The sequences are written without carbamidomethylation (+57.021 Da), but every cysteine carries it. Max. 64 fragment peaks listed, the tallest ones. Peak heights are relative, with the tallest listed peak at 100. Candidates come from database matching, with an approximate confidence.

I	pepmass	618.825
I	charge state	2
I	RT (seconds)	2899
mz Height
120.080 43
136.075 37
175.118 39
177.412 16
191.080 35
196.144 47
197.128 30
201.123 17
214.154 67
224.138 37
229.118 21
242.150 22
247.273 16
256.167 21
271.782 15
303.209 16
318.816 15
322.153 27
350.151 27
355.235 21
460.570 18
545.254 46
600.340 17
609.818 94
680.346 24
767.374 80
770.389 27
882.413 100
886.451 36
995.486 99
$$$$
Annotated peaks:
175.118,y1
680.346,y5
767.374,y6
882.413,y7
995.486,y8
242.150,b2
355.235,b3
224.138,b2-H2O
214.154,a2
609.818,prec-H2O++
201.123,LD-CO internal
229.118,LD internal
120.080,imm F
Candidates, best first:
#1 QLLDSNMFIR, probability 0.99
Share of listed intensity explained: 60%
Bond coverage: 5 of 9
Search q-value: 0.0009
Measured neutral mass: 1235.635 Da
Order taken from the database: Q1-L2, N6-I9

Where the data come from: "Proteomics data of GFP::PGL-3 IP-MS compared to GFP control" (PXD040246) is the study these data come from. Species sampled: Caenorhabditis elegans. Experimental condition: material: embryos; treatment: heat stress (26 °C); extract: GFP-Trap immunoprecipitation. Protease used: trypsin. Spectra were recorded on Orbitrap Exploris 480 using HCD fragmentation.